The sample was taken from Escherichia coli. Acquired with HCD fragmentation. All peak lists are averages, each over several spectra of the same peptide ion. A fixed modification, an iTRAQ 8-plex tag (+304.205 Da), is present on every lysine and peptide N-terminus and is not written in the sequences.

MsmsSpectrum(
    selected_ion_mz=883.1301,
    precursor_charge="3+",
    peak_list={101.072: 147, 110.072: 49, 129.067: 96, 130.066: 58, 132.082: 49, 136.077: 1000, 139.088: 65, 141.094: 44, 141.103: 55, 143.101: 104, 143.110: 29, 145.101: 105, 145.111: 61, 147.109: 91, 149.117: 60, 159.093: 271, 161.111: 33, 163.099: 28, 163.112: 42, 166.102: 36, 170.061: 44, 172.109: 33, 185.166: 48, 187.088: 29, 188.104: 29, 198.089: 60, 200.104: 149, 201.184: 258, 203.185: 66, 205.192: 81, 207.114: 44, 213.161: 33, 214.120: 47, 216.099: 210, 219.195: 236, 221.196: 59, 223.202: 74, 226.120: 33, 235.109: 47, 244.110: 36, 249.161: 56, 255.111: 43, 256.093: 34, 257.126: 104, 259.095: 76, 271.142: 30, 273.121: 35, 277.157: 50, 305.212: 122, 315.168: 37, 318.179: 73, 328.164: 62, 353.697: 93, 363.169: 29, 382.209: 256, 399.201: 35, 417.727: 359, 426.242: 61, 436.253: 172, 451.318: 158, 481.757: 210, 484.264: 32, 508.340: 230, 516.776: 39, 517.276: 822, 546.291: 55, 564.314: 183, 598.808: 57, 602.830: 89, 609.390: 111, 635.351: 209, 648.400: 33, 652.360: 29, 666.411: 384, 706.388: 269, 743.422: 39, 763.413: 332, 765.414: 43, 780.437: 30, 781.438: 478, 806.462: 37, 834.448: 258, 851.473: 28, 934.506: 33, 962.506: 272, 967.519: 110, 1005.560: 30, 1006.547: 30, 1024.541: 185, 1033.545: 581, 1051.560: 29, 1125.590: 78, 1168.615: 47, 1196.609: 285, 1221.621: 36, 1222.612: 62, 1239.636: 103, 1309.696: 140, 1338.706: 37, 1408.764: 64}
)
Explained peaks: 101.072 imm(Q) | 129.067 internal AG | 136.077 imm(Y) | 159.093 imm(W) | 172.109 internal QA-CO | 185.166 internal LV-CO | 188.104 internal NT-CO | 198.089 internal NT-H2O | 200.104 internal QA | 207.114 internal AY-CO | 213.161 internal LV | 214.120 internal VN | 216.099 internal NT | 235.109 internal AY | 244.110 internal GW | 249.161 internal YL-CO | 255.111 internal NTG-H2O | 257.126 internal GAQ | 271.142 internal QAA | 273.121 internal NTG | 277.157 internal YL | 305.212 intact tag | 315.168 internal VNT | 328.164 internal QAAG | 363.169 internal QAY | 436.253 b1 | 451.318 y1 | 484.264 y6++ | 508.340 y2 | 564.314 b2 | 609.390 y3 | 635.351 b3 | 648.400 y4-H2O | 666.411 y4 | 706.388 b4 | 763.413 b5 | 781.438 y5 | 806.462 a6 | 834.448 b6 | 934.506 a7 | 962.506 b7 | 967.519 y6 | 1005.560 a8 | 1006.547 a8 13C | 1024.541 y7 | 1033.545 b8 | 1125.590 y8 | 1168.615 a9 | 1196.609 b9 | 1221.621 y9-H2O | 1222.612 y9-NH3 | 1239.636 y9 | 1309.696 b10 | 1338.706 y10 | 1408.764 b11
Likeliest peptide: MQAAGAQAYLVNTGWN(+0.98)GTGK
Conf.: near certain
Chemical formula: C102[13C]14H183N31[15N]2O35S | Bond coverage: 19 of 19 | From protein: Phosphoenolpyruvate carboxykinase (ATP) (pckA, P22259) | Species: Escherichia coli